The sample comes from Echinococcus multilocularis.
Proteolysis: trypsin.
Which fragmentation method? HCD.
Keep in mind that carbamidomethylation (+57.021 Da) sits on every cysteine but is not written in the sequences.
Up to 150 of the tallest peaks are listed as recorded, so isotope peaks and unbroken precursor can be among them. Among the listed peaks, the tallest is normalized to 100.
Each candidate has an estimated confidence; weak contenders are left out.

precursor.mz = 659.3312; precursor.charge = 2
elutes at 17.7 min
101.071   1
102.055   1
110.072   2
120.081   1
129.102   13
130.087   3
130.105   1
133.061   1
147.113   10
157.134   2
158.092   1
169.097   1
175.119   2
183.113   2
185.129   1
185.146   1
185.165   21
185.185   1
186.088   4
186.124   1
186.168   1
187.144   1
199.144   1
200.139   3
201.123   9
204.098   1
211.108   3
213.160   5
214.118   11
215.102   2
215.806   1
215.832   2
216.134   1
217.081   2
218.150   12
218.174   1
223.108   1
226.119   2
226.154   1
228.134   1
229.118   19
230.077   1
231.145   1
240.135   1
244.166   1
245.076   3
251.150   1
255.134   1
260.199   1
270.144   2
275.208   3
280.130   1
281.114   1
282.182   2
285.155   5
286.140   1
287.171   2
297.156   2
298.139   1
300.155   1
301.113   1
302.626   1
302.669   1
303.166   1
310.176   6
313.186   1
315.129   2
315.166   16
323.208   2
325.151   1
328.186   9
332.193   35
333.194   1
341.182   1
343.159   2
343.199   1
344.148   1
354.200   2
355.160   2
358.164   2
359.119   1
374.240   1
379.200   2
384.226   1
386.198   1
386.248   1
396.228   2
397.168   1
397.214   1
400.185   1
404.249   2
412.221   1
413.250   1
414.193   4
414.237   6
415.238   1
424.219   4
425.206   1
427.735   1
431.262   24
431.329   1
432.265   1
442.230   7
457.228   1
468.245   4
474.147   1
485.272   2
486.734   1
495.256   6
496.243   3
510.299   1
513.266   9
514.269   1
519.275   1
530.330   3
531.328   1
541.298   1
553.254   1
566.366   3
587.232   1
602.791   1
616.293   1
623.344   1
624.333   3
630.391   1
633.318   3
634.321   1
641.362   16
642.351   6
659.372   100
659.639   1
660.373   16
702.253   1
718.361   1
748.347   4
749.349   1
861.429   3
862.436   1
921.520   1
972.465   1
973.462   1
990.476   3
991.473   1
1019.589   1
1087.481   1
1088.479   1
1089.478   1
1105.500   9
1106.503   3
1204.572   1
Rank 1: LVDELDNDEKK
P(correct): 99%
Modifications: none
Mass error: +1.4 ppm
Backbone bonds with an ion: 10 of 10
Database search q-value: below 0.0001
Protein's organism: Echinococcus multilocularis
Measured neutral mass: 1316.648 Da
Residues the ladder does not order: none
Identified fragments:
* 102.055 = E immonium
* 129.102 = y1-H2O
* 130.087 = y1-NH3
* 130.105 = y1-H2O 13C
* 147.113 = y1
* 185.165 = a2
* 213.160 = b2
* 275.208 = y2
* 310.176 = b3-H2O
* 328.186 = b3
* 343.159 = int. LDN
* 358.164 = int. DEL
* 359.119 = int. NDE
* 404.249 = y3
* 457.228 = b4
* 474.147 = int. DNDE
* 486.734 = y8-H2O²⁺
* 519.275 = y4
* 553.254 = y9²⁺
* 602.791 = y10²⁺
* 616.293 = y5-NH3
* 633.318 = y5
* 634.321 = y5 13C
* 748.347 = y6
* 749.349 = y6 13C
* 861.429 = y7
* 862.436 = y7 13C
* 972.465 = y8-H2O
* 973.462 = y8-H2O 13C
* 990.476 = y8
* 991.473 = y8 13C
* 1087.481 = y9-H2O
* 1088.479 = y9-NH3
* 1089.478 = y9-NH3 13C
* 1105.500 = y9
* 1106.503 = y9 13C
* 1204.572 = y10